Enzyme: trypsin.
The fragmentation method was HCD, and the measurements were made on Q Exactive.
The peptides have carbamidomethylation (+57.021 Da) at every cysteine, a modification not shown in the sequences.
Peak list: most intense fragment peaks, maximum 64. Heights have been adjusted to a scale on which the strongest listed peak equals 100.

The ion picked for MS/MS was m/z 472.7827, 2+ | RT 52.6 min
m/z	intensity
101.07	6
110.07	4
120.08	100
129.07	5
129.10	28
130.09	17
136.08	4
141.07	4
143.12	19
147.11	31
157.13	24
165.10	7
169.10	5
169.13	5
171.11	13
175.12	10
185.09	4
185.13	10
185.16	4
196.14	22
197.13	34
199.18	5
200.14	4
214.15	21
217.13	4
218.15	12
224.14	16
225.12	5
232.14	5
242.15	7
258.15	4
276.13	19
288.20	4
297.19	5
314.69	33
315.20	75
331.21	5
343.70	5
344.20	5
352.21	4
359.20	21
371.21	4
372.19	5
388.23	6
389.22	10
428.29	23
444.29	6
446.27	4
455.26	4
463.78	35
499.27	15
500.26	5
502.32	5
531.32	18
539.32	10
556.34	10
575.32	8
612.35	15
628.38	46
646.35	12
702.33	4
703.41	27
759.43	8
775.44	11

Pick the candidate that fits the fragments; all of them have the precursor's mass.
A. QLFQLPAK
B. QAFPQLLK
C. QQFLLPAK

Answer A: QLFQLPAK. The b and y ion matches total 9 for A, 1 for B and 4 for C.

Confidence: 99%
Annotated peaks:
| m/z | ion |
|---|---|
| 120.08 | F immonium |
| 315.20 | y3 |
| 463.78 | precursor-H2O(2+) |
| 147.11 | y1 |
| 129.10 | y1-H2O |
| 703.41 | y6 |
| 428.29 | y4 |
| 214.15 | a2 |
| 276.13 | int(FQ) |
| 130.09 | y1-NH3 |
| 224.14 | b2-H2O |
| 612.35 | b5-H2O |
| 499.27 | b4-H2O |
| 218.15 | y2 |
| 539.32 | y5-NH3 |
| 389.22 | b3 |
| 556.34 | y5 |
| 242.15 | b2 |
| 101.07 | a1 |
| 169.10 | int(PA) |
| 225.12 | b2-NH3 |
| 297.19 | y3-H2O |
| 343.70 | y6-NH3(2+) |
| 372.19 | b3-NH3 |
| 371.21 | b3-H2O |
| 352.21 | y6(2+) |
| 200.14 | y2-H2O |